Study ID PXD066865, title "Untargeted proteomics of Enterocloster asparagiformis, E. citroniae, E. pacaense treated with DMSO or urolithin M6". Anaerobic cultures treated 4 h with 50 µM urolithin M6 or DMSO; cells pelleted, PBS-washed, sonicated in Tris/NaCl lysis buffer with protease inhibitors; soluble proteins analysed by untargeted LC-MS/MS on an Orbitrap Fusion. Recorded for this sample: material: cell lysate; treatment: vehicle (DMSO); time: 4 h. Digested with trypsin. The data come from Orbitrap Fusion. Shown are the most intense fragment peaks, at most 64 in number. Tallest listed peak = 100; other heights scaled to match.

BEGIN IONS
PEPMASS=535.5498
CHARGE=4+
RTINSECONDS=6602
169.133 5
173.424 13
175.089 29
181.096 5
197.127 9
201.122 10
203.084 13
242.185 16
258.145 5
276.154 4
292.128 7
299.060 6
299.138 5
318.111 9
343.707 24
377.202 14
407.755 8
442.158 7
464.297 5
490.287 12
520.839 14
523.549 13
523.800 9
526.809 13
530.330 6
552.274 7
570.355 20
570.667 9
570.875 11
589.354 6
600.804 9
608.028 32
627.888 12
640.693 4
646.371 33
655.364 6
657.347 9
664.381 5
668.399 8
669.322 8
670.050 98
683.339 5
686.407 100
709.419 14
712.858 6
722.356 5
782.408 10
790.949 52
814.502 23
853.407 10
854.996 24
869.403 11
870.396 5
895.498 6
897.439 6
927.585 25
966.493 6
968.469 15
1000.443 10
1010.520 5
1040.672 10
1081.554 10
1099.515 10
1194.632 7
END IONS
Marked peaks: {"686.407": "y6", "670.050": "y17+++", "790.949": "y13++", "646.371": "y16+++", "608.028": "y15+++", "175.089": "a2", "927.585": "y8", "343.707": "y6++", "854.996": "y14++", "814.502": "y7", "242.185": "int IK", "377.202": "y3", "709.419": "y12++", "520.839": "y9++", "203.084": "b2", "490.287": "y4", "627.888": "y11++", "1040.672": "y9", "1000.443": "b8", "1099.515": "b9", "197.127": "int PV", "318.111": "b3", "668.399": "y6-H2O", "407.755": "y7++", "442.158": "int YYD", "589.354": "y5", "258.145": "y2-H2O", "169.133": "int PV-CO", "464.297": "y8++", "722.356": "b6", "276.154": "y2"}
Suggested sequence: MADIKYYDVILKPVITEK
How sure: secure, 99%
Share of listed intensity explained: 70%
Backbone bonds with an ion: 16 of 17
Observed mass: 2138.170 Da